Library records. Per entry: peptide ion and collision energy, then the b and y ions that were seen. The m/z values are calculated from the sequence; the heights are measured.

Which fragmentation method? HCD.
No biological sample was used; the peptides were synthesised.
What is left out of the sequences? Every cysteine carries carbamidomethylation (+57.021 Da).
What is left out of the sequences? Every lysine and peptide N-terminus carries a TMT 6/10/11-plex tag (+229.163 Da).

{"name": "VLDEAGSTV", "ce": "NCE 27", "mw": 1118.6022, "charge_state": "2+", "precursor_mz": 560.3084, "mass_to_charge": [118.09, 219.13, 306.17, 329.24, 434.22, 442.32, 557.35, 686.39, 757.43, 814.45, 901.48, 1002.53], "y": [11, 93, 5, 7, 4, 5, 19, 57, 52, 100, 80, 11], "annotation": ["y1", "y2", "y3", "b1", "y5", "b2", "b3", "b4", "b5", "b6", "b7", "b8"]}

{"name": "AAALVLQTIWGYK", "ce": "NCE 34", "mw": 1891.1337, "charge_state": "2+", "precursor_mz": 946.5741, "mass_to_charge": [301.21, 372.24, 376.28, 443.28, 539.34, 556.37, 596.36, 655.43, 768.52, 782.44, 895.52, 896.58, 996.57, 997.62, 1110.71, 1124.63, 1237.71, 1296.79, 1336.78, 1353.81, 1449.87, 1516.87, 1520.90, 1591.94], "y": [34, 42, 49, 72, 26, 100, 75, 100, 47, 76, 26, 37, 35, 31, 11, 28, 44, 8, 21, 6, 8, 3, 7, 6], "annotation": ["b1", "b2", "y1", "b3", "y2", "b4", "y3", "b5", "b6", "y4", "y5", "b7", "y6", "b8", "b9", "y7", "y8", "b10", "y9", "b11", "y10", "b12", "y11", "y12"]}

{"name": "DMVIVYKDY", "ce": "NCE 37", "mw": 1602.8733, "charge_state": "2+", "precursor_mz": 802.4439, "mass_to_charge": [345.20, 476.24, 575.31, 654.37, 688.39, 711.91, 787.46, 817.43, 916.50, 950.52, 1029.58, 1128.65, 1259.69], "y": [55, 68, 100, 34, 97, 32, 63, 44, 40, 18, 27, 9, 10], "annotation": ["b1", "b2", "b3", "y3", "b4", "b8^2", "b5", "y4", "y5", "b6", "y6", "y7", "y8"]}

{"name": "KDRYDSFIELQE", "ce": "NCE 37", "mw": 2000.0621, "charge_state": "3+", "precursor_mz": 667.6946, "mass_to_charge": [148.06, 276.12, 294.22, 351.73, 389.20, 429.78, 511.31, 568.83, 587.43, 612.34, 685.88, 702.46, 742.42, 806.94, 863.48, 1136.65, 1370.75], "y": [22, 10, 3, 8, 1, 7, 2, 58, 3, 30, 75, 14, 51, 100, 4, 2, 2], "annotation": ["y1", "y2", "b1^2", "b2^2", "y3", "b3^2", "b4^2", "b5^2", "b1", "b6^2", "b7^2", "b2", "b8^2", "b9^2", "b10^2", "b5", "b7"]}

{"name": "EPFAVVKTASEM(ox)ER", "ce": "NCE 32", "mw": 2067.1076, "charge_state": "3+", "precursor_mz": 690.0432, "mass_to_charge": [175.12, 359.21, 615.39, 665.91, 674.37, 701.43, 773.44, 809.47, 855.46, 947.51], "y": [29, 100, 43, 14, 14, 29, 14, 43, 86, 14], "annotation": ["y1", "b1", "b7^2", "b8^2", "b4", "b9^2", "b5", "b11^2", "y13^2", "b13^2"]}

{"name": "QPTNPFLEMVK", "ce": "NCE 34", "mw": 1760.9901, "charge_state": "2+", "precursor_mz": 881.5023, "mass_to_charge": [358.23, 376.28, 455.28, 475.34, 546.82, 556.33, 606.38, 670.37, 702.89, 735.43, 767.42, 848.51, 914.49, 995.58, 1027.58, 1092.63, 1156.62, 1206.68, 1287.66, 1386.73, 1404.78], "y": [100, 30, 2, 11, 2, 6, 15, 20, 3, 11, 1, 6, 3, 2, 2, 13, 4, 2, 2, 2, 11], "annotation": ["b1", "y1", "b2", "y2", "y7^2", "b3", "y3", "b4", "y10^2", "y4", "b5", "y5", "b6", "y6", "b7", "y7", "b8", "y8", "b9", "b10", "y10"]}

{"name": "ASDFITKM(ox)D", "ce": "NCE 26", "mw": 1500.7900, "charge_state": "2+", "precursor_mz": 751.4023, "mass_to_charge": [301.21, 388.24, 503.27, 611.37, 638.34, 650.33, 684.88, 739.39, 763.42, 852.47, 864.47, 999.54, 1114.57, 1201.60], "y": [18, 7, 100, 40, 10, 14, 51, 20, 27, 8, 9, 51, 5, 13], "annotation": ["b1", "b2", "b3", "b7^2", "y3", "b4", "b8^2", "y4", "b5", "y5", "b6", "y6", "y7", "y8"]}

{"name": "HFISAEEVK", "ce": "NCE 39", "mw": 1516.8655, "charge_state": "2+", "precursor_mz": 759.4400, "mass_to_charge": [367.23, 376.28, 475.34, 514.30, 604.39, 627.38, 714.41, 733.43, 785.45, 804.47, 891.50, 914.49, 1004.58, 1043.54, 1142.60, 1151.65], "y": [100, 55, 32, 65, 21, 28, 14, 14, 7, 15, 36, 13, 21, 17, 6, 25], "annotation": ["b1", "y1", "y2", "b2", "y3", "b3", "b4", "y4", "b5", "y5", "y6", "b6", "y7", "b7", "b8", "y8"]}

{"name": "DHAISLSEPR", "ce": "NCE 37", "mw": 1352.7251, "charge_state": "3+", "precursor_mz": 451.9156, "mass_to_charge": [175.12, 241.63, 272.17, 277.15, 333.69, 345.20, 377.21, 401.21, 482.26, 488.25, 553.29, 601.33, 666.38, 688.36, 753.41, 801.45, 872.48], "y": [16, 81, 78, 27, 4, 35, 7, 2, 100, 28, 62, 16, 4, 69, 2, 11, 2], "annotation": ["y1", "b2^2", "y2", "b3^2", "b4^2", "b1", "b5^2", "y3", "b2", "y4", "b3", "y5", "b4", "y6", "b5", "y7", "y8"]}

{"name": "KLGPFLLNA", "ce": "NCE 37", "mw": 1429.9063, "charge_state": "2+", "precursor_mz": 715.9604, "mass_to_charge": [204.10, 317.18, 427.80, 501.33, 557.87, 587.43, 614.42, 671.44, 700.51, 757.53, 1001.65, 1114.74, 1227.82], "y": [9, 2, 7, 98, 100, 12, 33, 17, 5, 6, 8, 6, 2], "annotation": ["y2", "y3", "b4^2", "b5^2", "b6^2", "b1", "b7^2", "b8^2", "b2", "b3", "b5", "b6", "b7"]}

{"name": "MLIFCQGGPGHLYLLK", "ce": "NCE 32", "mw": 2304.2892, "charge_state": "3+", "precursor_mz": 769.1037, "mass_to_charge": [361.21, 376.28, 474.29, 489.36, 508.33, 585.37, 587.38, 602.44, 613.88, 642.39, 706.42, 714.36, 734.45, 765.51, 770.90, 786.43, 852.43, 859.97, 878.59, 894.48, 908.98, 916.51, 965.52, 973.05, 1015.65, 1022.54, 1072.67, 1079.56, 1136.58, 1169.72, 1226.75, 1283.77, 1290.65], "y": [14, 54, 13, 40, 12, 18, 24, 43, 9, 10, 3, 81, 22, 100, 43, 5, 24, 8, 57, 11, 16, 7, 8, 7, 7, 11, 6, 12, 26, 6, 2, 5, 16], "annotation": ["b1", "y1", "b2", "y2", "y6^2", "y8^2", "b3", "y3", "y9^2", "y10^2", "y11^2", "b11^2", "b4", "y4", "b12^2", "y12^2", "b13^2", "y13^2", "y5", "b5", "b14^2", "y14^2", "b15^2", "y15^2", "y6", "b6", "y7", "b7", "b8", "y8", "y9", "y10", "b10"]}

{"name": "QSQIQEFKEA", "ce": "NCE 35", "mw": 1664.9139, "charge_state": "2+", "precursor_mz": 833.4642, "mass_to_charge": [358.23, 445.26, 573.32, 576.36, 686.40, 723.42, 724.42, 814.46, 852.47, 943.50, 980.53, 1090.57, 1093.61, 1308.70], "y": [100, 38, 88, 38, 44, 38, 44, 25, 19, 31, 19, 12, 6, 12], "annotation": ["b1", "b2", "b3", "y3", "b4", "y4", "b8^2", "b5", "y5", "b6", "y6", "b7", "y7", "y9"]}